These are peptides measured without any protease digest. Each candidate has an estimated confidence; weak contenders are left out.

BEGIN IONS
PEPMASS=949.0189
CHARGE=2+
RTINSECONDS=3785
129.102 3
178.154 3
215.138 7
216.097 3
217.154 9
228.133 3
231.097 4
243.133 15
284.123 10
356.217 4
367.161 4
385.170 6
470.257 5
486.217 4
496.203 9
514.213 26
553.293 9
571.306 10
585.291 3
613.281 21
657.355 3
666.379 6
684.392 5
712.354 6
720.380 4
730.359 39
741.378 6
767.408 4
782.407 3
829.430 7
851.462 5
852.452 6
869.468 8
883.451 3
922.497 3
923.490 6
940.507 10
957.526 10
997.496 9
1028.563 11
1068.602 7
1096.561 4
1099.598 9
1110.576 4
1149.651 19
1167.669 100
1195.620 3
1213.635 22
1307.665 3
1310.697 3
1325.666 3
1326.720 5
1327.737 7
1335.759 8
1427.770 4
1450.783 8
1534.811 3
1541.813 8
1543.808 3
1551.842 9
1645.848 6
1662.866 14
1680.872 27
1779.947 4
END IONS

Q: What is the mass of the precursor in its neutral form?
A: It comes to 1896.023 Da, via (m/z − 1.00728) × 2.

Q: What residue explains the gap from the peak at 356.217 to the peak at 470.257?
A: The gap is 114.040, which matches asparagine (N), residue mass 114.043.

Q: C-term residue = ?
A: Valine [V].

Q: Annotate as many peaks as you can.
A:
- 215.14: a2
- 216.10: int(NT)
- 217.15: y2
- 228.13: int(IN)
- 231.10: int(TE)
- 243.13: b2
- 284.12: int(PAD)
- 356.22: b3
- 385.17: int(PADT)
- 470.26: b4
- 514.21: int(PADTE)
- 553.29: b5-H2O
- 571.31: b5
- 613.28: int(PADTEV)
- 666.38: b6-H2O
- 684.39: b6
- 712.35: y7-H2O
- 730.36: y7
- 767.41: b15-H2O^2+
- 829.43: y8
- 851.46: b8-H2O
- 852.45: b8-NH3
- 869.47: b8
- 922.50: b9-H2O
- 923.49: b9-NH3
- 940.51: b9
- 957.53: y9
- 1028.56: y10
- 1068.60: b10
- 1099.60: y11
- 1149.65: b11-H2O
- 1167.67: b11
- 1195.62: y12-H2O
- 1213.64: y12
- 1326.72: y13
- 1335.76: b13
- 1427.77: y14
- 1450.78: b14
- 1534.81: b15-NH3
- 1541.81: y15
- 1551.84: b15
- 1662.87: b16-H2O
- 1680.87: b16
- 1779.95: b17

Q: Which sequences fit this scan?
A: ELINTLNAAKVPADTEVV (firm)

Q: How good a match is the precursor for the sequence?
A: The error is +1.5 ppm relative to the theoretical m/z of 949.0175.

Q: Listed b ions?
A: b2, b3, b4, b5, b6, b8, b9, b10, b11, b13, b14, b15, b16 and b17.

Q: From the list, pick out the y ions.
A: y2, y7, y8, y9, y10, y11, y12, y13, y14 and y15.